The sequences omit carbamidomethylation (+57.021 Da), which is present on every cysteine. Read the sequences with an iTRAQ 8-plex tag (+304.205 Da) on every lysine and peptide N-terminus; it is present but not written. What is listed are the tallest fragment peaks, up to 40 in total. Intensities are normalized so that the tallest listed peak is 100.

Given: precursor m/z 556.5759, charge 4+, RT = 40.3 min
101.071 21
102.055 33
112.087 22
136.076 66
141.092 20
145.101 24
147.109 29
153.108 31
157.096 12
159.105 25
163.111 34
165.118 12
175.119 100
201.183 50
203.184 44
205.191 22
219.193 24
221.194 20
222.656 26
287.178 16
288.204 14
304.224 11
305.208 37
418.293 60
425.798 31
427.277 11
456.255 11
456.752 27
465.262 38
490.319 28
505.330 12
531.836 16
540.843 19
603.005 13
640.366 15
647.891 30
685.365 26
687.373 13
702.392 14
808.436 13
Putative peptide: IKETVDQVEELRR
Reliability: almost certain
Chemical formula: C82[13C]14H167N27[15N]2O30; Calculated mass: 2222.2844 Da; Intensity explained: 49%; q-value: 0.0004; Precursor neutral mass: 2222.274 Da; Stretches of unproven order: V5-D6, Q7-V8, L11-R12
Fragment ions: 101.071 [Q immonium]; 102.055 [E immonium]; 112.087 [R-NH3 immonium]; 175.119 [y1+]; 222.656 [y3++]; 287.178 [y4++]; 418.293 [b1+]; 425.798 [b2++]; 427.277 [y3-NH3+]; 456.255 [y7-H2O++]; 456.752 [y7-NH3++]; 465.262 [y7++]; 490.319 [b3++]; 531.836 [b4-H2O++]; 540.843 [b4++]; 647.891 [b6++]; 685.365 [y5-NH3+]; 702.392 [y5+]

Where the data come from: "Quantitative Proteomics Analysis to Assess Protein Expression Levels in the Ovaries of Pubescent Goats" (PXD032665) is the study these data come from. Source organism: Capra hircus. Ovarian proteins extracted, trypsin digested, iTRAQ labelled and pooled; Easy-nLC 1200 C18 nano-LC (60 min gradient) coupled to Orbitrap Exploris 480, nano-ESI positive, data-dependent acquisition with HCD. Sample conditions: strain: Anhui white goat; material: ovary; itraq mix: prepubertal and pubertal ovaries. The peptides result from digestion with trypsin.